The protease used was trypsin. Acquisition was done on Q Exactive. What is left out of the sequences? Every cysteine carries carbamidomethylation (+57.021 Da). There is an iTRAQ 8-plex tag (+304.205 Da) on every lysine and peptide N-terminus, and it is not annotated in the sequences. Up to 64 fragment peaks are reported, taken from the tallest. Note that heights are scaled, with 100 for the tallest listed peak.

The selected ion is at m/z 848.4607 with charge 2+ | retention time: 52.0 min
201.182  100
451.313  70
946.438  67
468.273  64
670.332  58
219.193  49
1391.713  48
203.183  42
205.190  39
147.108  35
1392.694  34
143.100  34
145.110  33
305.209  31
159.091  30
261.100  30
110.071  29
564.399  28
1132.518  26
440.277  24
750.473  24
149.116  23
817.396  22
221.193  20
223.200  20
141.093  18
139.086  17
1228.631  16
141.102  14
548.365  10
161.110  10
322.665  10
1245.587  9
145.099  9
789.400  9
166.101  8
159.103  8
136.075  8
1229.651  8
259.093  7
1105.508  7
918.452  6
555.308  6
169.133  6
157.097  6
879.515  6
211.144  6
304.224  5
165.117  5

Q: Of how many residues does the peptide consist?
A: The peptide is 8 residues long.

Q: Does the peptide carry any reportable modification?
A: No reportable modification.

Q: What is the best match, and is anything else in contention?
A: YSDFEWLK (99%)

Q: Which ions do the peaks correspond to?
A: imm. Y at 136.075 | imm. W at 159.091 | intact tag at 305.209 | a1 at 440.277 | y1 at 451.313 | b1 at 468.273 | b2 at 555.308 | y2 at 564.399 | b3 at 670.332 | y3 at 750.473 | a4 at 789.400 | b4 at 817.396 | y4 at 879.515 | b5 at 946.438 | b6 at 1132.518 | y7 at 1228.631 | b7 at 1245.587

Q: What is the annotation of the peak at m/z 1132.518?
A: Peak m/z 1132.518 -> b6: the first 6 residues (YSDFEW), charge 1+.

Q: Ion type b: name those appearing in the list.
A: b1, b2, b3, b4, b5, b6 and b7.

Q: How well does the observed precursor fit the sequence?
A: Calculated m/z 848.4637 implies an error of -3.6 ppm.